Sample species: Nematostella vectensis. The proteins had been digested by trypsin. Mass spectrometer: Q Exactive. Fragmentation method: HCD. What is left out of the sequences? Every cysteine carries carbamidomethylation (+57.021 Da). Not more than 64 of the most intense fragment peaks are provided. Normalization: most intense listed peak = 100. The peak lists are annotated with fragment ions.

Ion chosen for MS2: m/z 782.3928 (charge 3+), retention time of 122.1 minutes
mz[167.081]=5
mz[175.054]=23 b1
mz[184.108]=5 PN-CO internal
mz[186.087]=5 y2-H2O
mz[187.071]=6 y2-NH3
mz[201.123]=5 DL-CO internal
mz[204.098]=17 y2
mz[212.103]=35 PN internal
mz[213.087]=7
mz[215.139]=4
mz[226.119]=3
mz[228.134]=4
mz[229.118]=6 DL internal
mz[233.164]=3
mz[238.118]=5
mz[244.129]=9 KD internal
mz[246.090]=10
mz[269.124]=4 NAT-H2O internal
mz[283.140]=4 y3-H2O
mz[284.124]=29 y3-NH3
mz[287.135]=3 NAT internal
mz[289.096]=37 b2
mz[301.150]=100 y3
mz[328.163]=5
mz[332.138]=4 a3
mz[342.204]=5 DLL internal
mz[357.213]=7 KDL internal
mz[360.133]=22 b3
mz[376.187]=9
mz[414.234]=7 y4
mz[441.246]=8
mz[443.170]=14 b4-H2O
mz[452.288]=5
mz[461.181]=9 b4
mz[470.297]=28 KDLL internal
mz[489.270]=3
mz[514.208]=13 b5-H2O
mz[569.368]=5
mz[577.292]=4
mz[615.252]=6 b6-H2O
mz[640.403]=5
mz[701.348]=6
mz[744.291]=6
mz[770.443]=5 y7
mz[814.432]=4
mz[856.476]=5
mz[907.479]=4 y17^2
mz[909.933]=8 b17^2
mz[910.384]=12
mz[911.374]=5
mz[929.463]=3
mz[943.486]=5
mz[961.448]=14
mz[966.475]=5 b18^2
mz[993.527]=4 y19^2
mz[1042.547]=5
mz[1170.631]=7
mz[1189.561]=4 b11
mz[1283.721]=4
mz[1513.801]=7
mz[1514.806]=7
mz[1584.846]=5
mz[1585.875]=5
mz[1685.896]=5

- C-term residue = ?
  Residue: alanine (A).

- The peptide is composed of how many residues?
  Its length is 22 residues.

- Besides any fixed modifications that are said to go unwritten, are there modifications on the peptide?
  Yes, list carbamylation on the N-terminus.

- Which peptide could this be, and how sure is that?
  {"(carb)-MNATATELKGESEAVKDLLPNA": 0.90}